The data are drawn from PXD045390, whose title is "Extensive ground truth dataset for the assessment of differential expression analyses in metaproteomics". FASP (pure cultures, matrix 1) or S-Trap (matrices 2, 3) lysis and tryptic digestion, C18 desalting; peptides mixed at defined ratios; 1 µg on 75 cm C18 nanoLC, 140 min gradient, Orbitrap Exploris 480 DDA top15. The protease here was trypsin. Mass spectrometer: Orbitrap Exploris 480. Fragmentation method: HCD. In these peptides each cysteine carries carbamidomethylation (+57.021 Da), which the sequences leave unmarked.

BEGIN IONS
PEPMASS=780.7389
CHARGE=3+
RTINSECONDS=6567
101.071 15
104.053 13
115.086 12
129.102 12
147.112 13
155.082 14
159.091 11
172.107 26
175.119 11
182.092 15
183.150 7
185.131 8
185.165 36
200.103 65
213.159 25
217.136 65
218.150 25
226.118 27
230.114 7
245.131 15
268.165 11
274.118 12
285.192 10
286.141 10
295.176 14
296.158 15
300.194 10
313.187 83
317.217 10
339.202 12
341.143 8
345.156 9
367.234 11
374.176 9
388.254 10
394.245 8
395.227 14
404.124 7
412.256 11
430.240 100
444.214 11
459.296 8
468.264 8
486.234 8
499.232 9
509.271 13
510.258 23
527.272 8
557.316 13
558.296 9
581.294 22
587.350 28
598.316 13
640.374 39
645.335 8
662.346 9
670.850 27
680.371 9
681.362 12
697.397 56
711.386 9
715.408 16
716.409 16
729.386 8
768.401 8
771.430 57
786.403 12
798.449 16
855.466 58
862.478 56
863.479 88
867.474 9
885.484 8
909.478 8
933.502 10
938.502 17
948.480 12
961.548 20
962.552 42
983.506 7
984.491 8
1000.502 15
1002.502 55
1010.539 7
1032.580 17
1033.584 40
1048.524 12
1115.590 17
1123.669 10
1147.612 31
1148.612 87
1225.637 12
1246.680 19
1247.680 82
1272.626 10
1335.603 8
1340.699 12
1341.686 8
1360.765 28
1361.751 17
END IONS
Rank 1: IVSWATAGVDPQIM(ox)GTGPIPASR (99%)
Mods: oxidation on M14; Elemental formula: C103H166N28O32S; Calculated mass: 2339.1944 Da; Backbone bonds with an ion: 15 of 22; Precursor neutral mass: 2339.195 Da; Residues the ladder does not order: I1-V2, W4-A5, T6-A7, P11-Q12, P18-I19, P20-S22
Assigned peaks:
- Q immonium, 101.071
- M immonium, 104.053
- W immonium, 159.091
- y1, 175.119
- a2, 185.165
- b2, 213.159
- int(TAG), 230.114
- int(GPI), 268.165
- b3, 300.194
- int(PQI), 339.202
- int(DPQ), 341.143
- int(SWA), 345.156
- y4, 430.240
- b4-18, 468.264
- int(PQIM(ox)), 486.234
- b5, 557.316
- y11^2, 558.296
- y6, 640.374
- y13-17^2, 662.346
- y13^2, 670.850
- y7-17, 680.371
- y7, 697.397
- b7-18, 711.386
- b7, 729.386
- b8-18, 768.401
- b8, 786.403
- y8, 798.449
- y9, 855.466
- b9-18, 867.474
- b9, 885.484
- y10-64, 938.502
- y10-18, 984.491
- b10, 1000.502
- y10, 1002.502
- y11, 1115.590
- b12, 1225.637
- y13, 1340.699
Probably co-isolated: QAIVDAVFQGAAAVAK/2 at m/z 779.93, with y1 147.112, b2 200.103, y2 218.150, b3 313.187, y3 317.217, y4 388.254, b4 412.256, y7 587.350, b6 598.316, y8 715.408, y9 862.478, y10 961.548, y11 1032.580, y12 1147.612, y13 1246.680